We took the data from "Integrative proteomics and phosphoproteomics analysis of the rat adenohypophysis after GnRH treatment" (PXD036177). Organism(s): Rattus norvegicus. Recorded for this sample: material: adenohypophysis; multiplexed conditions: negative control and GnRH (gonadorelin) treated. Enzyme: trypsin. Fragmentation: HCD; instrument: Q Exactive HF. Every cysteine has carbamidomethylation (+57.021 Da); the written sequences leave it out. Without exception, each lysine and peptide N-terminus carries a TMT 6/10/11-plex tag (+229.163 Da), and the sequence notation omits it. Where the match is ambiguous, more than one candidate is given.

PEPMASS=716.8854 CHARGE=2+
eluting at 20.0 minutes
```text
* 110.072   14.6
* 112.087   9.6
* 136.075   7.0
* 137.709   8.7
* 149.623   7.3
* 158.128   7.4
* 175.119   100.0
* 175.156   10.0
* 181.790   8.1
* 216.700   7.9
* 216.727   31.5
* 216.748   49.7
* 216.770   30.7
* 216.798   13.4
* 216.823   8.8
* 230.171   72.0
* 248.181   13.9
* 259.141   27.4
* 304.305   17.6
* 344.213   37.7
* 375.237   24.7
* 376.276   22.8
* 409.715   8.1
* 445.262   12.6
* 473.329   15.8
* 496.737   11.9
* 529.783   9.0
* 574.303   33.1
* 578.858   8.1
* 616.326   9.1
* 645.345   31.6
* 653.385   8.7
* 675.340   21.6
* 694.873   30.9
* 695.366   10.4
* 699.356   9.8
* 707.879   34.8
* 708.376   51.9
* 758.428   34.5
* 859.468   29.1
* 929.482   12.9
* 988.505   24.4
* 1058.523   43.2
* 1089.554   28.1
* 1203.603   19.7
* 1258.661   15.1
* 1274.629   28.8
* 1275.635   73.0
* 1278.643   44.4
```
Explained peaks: 175.119 is y1, 230.171 is intact tag, 708.376 is p-NH3^2+, 1058.523 is b8, 344.213 is b1, 707.879 is p-H2O^2+, 758.428 is b5, 574.303 is b3, 645.345 is b4, 859.468 is y8, 1089.554 is y10, 259.141 is y2-NH3, 375.237 is y3, 988.505 is y9, 675.340 is y6, 1258.661 is b10, 929.482 is b7, 445.262 is b2, 112.087 is imm(R-NH3)
Candidate: NTEAIGNEVTR (prob. 99%)
Chemical formula: C56[13C]4H102N17[15N]O22 | Monoisotopic mass: 1431.7521 Da | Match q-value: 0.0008 | Neutral mass: 1431.756 Da | Order not fixed by the main ion series: G6-N7, V9-T10